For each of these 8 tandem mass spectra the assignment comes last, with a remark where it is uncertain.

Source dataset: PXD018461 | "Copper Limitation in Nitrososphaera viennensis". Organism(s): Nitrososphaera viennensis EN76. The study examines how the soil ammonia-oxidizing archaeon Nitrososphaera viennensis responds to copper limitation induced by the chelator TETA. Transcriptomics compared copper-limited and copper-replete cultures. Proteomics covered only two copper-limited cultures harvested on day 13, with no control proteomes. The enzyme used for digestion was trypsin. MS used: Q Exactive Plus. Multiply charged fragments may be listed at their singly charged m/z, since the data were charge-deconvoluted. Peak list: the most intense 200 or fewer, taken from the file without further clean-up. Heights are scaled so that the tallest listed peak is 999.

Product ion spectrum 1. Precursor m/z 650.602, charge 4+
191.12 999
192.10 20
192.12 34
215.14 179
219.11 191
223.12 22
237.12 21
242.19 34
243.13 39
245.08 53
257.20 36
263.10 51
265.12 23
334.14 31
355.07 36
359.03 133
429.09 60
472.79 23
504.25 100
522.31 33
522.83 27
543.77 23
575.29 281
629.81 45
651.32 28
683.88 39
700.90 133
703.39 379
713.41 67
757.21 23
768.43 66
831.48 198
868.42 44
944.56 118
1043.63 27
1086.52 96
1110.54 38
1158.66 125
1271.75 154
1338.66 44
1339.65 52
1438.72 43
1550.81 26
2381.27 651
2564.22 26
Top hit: AFDEQRPLEIEIDVIKKANGSAR
Probability: 99%
Monoisotopic mass: 2598.3766 Da
Taxon: Nitrososphaera viennensis
Residues the ladder does not order: A1-F2, E4-E9, N19-R23
Fragment matches:
m/z 191.12: a2
m/z 192.12: a2 13C
m/z 215.14: LE-CO internal
m/z 219.11: b2
m/z 242.19: IK internal
m/z 243.13: LE internal
m/z 245.08: DE internal
m/z 257.20: KK internal
m/z 263.10: FD internal
m/z 334.14: b3
m/z 472.79: y9++
m/z 504.25: y5
m/z 522.31: y10++
m/z 543.77: b9++
m/z 575.29: y6
m/z 700.90: y13++
m/z 703.39: y7
m/z 831.48: y8
m/z 944.56: y9
m/z 1043.63: y10
m/z 1086.52: b9
m/z 1158.66: y11
m/z 1271.75: y12
m/z 2381.27: y21

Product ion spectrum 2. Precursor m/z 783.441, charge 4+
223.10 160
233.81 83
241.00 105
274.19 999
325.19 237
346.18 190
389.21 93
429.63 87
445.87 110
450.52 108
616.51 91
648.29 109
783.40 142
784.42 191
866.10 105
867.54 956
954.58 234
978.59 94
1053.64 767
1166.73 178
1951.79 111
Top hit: TVYSLLYGLANYRVDVHLVSPPSLAVRK
Probability: 60%
Fragment matches:
m/z 346.18: b3-H2O
m/z 867.54: y8
m/z 954.58: y9
m/z 1053.64: y10
m/z 1166.73: y11

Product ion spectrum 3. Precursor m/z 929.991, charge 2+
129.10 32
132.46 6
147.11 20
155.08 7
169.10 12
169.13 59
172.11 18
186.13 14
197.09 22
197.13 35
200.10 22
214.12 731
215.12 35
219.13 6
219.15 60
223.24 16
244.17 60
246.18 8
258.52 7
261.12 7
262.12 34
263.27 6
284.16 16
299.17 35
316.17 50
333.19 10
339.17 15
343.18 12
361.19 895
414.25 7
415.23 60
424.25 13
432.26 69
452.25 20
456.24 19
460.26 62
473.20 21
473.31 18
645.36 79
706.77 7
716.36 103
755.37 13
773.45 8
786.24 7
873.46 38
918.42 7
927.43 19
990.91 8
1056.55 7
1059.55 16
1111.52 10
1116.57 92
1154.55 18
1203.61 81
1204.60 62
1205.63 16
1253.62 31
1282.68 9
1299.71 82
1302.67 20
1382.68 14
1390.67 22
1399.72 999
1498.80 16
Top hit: AAGTVGVESSILGEKESPK
Probability: 60%
Fragment matches:
m/z 129.10: y1-H2O
m/z 147.11: y1
m/z 172.11: a3
m/z 200.10: b3
m/z 244.17: y2
m/z 1253.62: b14-H2O
m/z 1399.72: b15

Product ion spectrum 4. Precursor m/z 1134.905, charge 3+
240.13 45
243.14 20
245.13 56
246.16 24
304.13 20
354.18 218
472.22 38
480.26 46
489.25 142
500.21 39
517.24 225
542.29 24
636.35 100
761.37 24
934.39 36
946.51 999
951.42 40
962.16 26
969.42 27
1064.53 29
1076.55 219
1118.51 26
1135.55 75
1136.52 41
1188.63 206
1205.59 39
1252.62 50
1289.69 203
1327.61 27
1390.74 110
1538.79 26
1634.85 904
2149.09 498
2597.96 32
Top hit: STFFNAATELAVPAANYPFTTIEPNVGVAYAR
Probability: 90%
Monoisotopic mass: 3401.6932 Da
Taxon: Nitrososphaera viennensis
Residues the ladder does not order: S1-E9, L10-V12, P13-Y17, P18-F19, I22-E23, P24-V26, G27-V28, A29-Y30, A31-R32
Fragment matches:
m/z 240.13: PAA internal
m/z 243.14: EL internal
m/z 245.13: PF internal
m/z 246.16: y2
m/z 354.18: PAAN internal
m/z 480.26: y4
m/z 517.24: PAANY internal
m/z 636.35: y6
m/z 946.51: y9
m/z 951.42: b9-H2O
m/z 969.42: b9
m/z 1136.52: b11-NH3
m/z 1188.63: y11
m/z 1252.62: b12
m/z 1289.69: y12
m/z 1390.74: y13
m/z 1634.85: y15

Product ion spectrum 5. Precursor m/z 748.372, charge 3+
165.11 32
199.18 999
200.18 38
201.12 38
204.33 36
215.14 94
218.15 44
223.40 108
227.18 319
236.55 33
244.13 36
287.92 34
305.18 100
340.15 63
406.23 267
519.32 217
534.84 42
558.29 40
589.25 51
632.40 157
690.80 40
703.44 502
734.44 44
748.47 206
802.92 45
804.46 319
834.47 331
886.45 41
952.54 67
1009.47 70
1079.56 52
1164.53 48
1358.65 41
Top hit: IITDDKEYADNMMALLTSAK
Probability: 98%
Monoisotopic mass: 2242.0861 Da
Taxon: Nitrososphaera viennensis
Residues the ladder does not order: T3-D5, K6-D10, N11-M12, A19-K20
Fragment matches:
m/z 199.18: a2
m/z 201.12: y2-NH3
m/z 215.14: IT internal
m/z 218.15: y2
m/z 227.18: b2
m/z 244.13: DK internal
m/z 305.18: y3
m/z 406.23: y4
m/z 519.32: y5
m/z 558.29: b5
m/z 632.40: y6
m/z 703.44: y7
m/z 834.47: y8
m/z 1079.56: y10
m/z 1164.53: b10

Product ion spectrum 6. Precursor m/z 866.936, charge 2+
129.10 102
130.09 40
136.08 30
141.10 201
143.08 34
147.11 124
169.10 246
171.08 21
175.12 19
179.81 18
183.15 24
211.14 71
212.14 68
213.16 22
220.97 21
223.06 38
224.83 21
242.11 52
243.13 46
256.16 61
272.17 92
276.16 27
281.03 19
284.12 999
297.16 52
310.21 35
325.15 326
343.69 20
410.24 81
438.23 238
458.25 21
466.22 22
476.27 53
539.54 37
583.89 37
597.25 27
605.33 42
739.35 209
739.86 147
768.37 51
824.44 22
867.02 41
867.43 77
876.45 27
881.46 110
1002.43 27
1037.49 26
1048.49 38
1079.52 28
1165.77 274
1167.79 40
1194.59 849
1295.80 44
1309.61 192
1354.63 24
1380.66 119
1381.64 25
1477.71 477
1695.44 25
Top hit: AAIPADPSELYESLEK
Probability: 99%
Monoisotopic mass: 1731.8567 Da
Taxon: Nitrososphaera viennensis
Residues the ladder does not order: P7-E9, Y11-E12, S13-L14
Fragment matches:
m/z 129.10: y1-H2O
m/z 130.09: y1-NH3
m/z 136.08: Y immonium
m/z 141.10: PA-CO internal
m/z 143.08: b2
m/z 147.11: y1
m/z 169.10: PA internal
m/z 183.15: IP-CO internal
m/z 211.14: IP internal
m/z 243.13: EL internal
m/z 256.16: b3
m/z 276.16: y2
m/z 284.12: PAD internal
m/z 476.27: y4
m/z 597.25: PADPSE internal
m/z 739.35: y13++
m/z 768.37: y6
m/z 881.46: y7
m/z 1079.52: y9-H2O
m/z 1194.59: y10
m/z 1309.61: y11
m/z 1380.66: y12
m/z 1477.71: y13

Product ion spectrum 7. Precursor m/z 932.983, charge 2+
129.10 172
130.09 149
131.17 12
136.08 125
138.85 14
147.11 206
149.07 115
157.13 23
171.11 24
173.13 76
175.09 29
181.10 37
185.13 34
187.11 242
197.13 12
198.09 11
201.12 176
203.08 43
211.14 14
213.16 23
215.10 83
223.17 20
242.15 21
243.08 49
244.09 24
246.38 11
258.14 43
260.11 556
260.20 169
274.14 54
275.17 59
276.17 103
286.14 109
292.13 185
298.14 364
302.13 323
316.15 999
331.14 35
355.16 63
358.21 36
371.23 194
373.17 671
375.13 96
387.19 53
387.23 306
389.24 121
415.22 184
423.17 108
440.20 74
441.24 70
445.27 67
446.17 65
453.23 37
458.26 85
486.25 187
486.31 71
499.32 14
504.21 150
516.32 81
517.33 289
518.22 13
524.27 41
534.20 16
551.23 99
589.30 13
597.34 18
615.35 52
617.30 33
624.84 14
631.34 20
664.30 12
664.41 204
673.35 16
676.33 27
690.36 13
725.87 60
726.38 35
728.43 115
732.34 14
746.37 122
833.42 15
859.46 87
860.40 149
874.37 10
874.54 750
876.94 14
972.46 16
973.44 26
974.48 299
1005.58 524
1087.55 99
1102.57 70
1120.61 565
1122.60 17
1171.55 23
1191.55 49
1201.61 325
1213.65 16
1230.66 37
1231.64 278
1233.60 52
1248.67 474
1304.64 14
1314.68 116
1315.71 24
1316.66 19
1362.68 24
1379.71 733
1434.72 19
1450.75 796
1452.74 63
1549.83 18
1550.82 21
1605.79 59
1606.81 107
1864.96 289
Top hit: ISDVAMQDMPLFKELK
Probability: 99%
Monoisotopic mass: 1863.9474 Da
Taxon: Nitrososphaera viennensis
Residues the ladder does not order: I1-S2, P10-L11
Fragment matches:
m/z 129.10: y1-H2O
m/z 130.09: y1-NH3
m/z 147.11: y1
m/z 171.11: VA internal
m/z 173.13: a2
m/z 175.09: AM-CO internal
m/z 187.11: DV-CO internal
m/z 201.12: b2
m/z 203.08: AM internal
m/z 211.14: PL internal
m/z 215.10: DV internal
m/z 244.09: QD internal
m/z 258.14: KE internal
m/z 260.11: MQ internal
m/z 260.20: y2
m/z 276.17: FK internal
m/z 286.14: DVA internal
m/z 298.14: b3-H2O
m/z 302.13: SDV internal
m/z 316.15: b3
m/z 331.14: AMQ internal
m/z 358.21: PLF internal
m/z 371.23: y3-H2O
m/z 373.17: SDVA internal
m/z 375.13: MQD internal
m/z 389.24: y3
m/z 415.22: b4
m/z 446.17: AMQD internal
m/z 458.26: a5
m/z 486.25: b5
m/z 486.31: PLFK internal
m/z 499.32: y4-H2O
m/z 517.33: y4
m/z 589.30: a6
m/z 615.35: PLFKE internal
m/z 617.30: b6
m/z 624.84: y10++
m/z 664.41: y5
m/z 690.36: y11++
m/z 725.87: y12++
m/z 726.38: y12++ 13C
m/z 728.43: PLFKEL internal
m/z 874.54: y7
m/z 1005.58: y8
m/z 1120.61: y9
m/z 1230.66: y10-H2O
m/z 1231.64: y10-NH3
m/z 1248.67: y10
m/z 1362.68: y11-NH3
m/z 1379.71: y11
m/z 1450.75: y12
m/z 1549.83: y13
m/z 1864.96: prec

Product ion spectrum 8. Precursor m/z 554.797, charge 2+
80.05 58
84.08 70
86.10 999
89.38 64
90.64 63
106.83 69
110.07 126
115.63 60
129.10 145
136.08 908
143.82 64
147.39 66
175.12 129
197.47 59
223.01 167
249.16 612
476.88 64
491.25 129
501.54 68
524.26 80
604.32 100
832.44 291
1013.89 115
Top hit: YIDILGESAK
Probability: 90%
Monoisotopic mass: 1107.5812 Da
Taxon: Nitrososphaera viennensis
Residues the ladder does not order: Y1-I2, D3-I4, G6-K10
Fragment matches:
m/z 84.08: K-NH3 immonium
m/z 86.10: L/I immonium
m/z 129.10: y1-H2O
m/z 136.08: Y immonium
m/z 249.16: a2
m/z 491.25: y5
m/z 604.32: y6
m/z 832.44: y8